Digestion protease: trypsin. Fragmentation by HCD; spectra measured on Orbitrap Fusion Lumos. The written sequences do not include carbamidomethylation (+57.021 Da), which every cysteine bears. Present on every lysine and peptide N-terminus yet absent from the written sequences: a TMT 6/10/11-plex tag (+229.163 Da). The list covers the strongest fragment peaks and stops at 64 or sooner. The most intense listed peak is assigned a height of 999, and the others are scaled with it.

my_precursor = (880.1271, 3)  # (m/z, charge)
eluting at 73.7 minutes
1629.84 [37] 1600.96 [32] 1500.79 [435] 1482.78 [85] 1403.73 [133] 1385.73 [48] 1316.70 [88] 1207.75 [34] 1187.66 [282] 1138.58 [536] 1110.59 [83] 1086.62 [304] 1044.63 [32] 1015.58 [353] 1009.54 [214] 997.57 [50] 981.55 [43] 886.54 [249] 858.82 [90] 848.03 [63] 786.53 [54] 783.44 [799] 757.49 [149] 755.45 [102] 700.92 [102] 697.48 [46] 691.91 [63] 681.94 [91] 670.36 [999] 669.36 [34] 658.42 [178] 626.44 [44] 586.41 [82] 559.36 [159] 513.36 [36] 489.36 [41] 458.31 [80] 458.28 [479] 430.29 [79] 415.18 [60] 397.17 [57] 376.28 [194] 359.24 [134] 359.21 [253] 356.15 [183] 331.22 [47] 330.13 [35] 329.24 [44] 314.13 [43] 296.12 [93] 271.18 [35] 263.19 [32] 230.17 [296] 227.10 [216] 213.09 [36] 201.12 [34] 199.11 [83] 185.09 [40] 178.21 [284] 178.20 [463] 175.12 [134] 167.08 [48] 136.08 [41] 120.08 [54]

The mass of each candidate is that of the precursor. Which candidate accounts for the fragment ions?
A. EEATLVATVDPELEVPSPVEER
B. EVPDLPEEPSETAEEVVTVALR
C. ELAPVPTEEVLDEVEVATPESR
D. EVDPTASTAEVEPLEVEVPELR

The peptide is EVPDLPEEPSETAEEVVTVALR (B). b and y ions that find a matching peak: 2 for A, 20 for B, 2 for C and 4 for D.

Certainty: very strong, 99%
Matched peaks: 167.08: internal PS-H2O, 175.12: y1, 185.09: internal PS, 199.11: internal PE-CO, 201.12: internal VT, 213.09: internal PD, 227.10: internal PE, 230.17: intact tag, 271.18: y2-NH3, 296.12: internal EPS-H2O, 314.13: internal EPS, 330.13: internal AEE, 331.22: a1, 356.15: internal PEE, 359.21: b1, 359.24: y3, 415.18: internal PSET, 430.29: a2, 458.28: b2, 458.31: y4, 559.36: y5, 658.42: y6, 670.36: b4, 755.45: a5, 757.49: y7, 783.44: b5, 886.54: y8, 981.55: a7, 997.57: y9-H2O, 1009.54: b7, 1015.58: y9, 1086.62: y10, 1110.59: a8, 1138.58: b8, 1187.66: y11, 1316.70: y12, 1385.73: y13-H2O, 1403.73: y13, 1482.78: y14-H2O, 1500.79: y14, 1629.84: y15
Probably co-isolated: GLLLAFAEQPIK [z=2] - 376.28: y1, 489.36: y2, 513.36: b3, 586.41: y3, 626.44: b4, 697.48: b5, 1044.63: b8